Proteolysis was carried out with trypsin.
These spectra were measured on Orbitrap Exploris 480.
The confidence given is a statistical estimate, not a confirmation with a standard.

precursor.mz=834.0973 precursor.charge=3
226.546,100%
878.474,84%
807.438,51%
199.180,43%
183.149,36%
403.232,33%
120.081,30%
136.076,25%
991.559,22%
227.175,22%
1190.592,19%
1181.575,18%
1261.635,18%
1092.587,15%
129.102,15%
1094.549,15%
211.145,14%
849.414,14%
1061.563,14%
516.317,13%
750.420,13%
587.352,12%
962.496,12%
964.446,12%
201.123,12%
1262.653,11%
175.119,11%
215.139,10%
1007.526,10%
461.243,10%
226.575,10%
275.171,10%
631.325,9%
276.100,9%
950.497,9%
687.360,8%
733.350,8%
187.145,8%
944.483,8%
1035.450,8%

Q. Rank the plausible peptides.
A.
  ILEGDPHSIVEAM(+15.99)TIAGYAIGAQK [99%]

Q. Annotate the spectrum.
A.
y1-H2O 129.102
imm(Y) 136.076
internal TI-CO 187.145
a2 199.180
internal SI 201.123
internal TI 215.139
b2 227.175
y2 275.171
y4 403.232
y5 516.317
y6 587.352
b12²⁺ 631.325
y7 750.420
y8 807.438
b8 849.414
y9 878.474
b9-H2O 944.483
b9 962.496
y10 991.559
b10 1061.563
y11 1092.587
b11 1190.592
b12 1261.635